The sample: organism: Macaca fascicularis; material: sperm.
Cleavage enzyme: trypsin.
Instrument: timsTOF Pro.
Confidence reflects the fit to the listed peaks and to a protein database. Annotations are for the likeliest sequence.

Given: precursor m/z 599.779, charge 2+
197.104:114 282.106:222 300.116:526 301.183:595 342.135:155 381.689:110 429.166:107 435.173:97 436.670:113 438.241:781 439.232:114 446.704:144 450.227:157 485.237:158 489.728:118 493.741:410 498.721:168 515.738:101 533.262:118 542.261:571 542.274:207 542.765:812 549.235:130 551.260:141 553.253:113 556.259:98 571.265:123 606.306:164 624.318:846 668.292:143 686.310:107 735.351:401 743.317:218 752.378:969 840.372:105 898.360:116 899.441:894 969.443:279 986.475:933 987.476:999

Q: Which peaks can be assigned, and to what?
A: 301.183 = y3; 438.241 = y4; 624.318 = y5; 752.378 = y6; 899.441 = y7; 450.227 = y7^2; 986.475 = y8; 493.741 = y8^2; 542.261 = y9^2; 300.116 = b3; 735.351 = y6-17; 969.443 = y8-17; 533.262 = y9-18^2; 282.106 = b3-18; 987.476 = y8 M+1

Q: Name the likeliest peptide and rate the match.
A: {"DPSFQWHGPK": "high, 99%"}

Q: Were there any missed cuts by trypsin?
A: It has none.

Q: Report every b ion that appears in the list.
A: b3.

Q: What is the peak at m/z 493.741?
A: What appears at m/z 493.741 is y8^2, namely the last 8 residues (SFQWHGPK), charge 2+.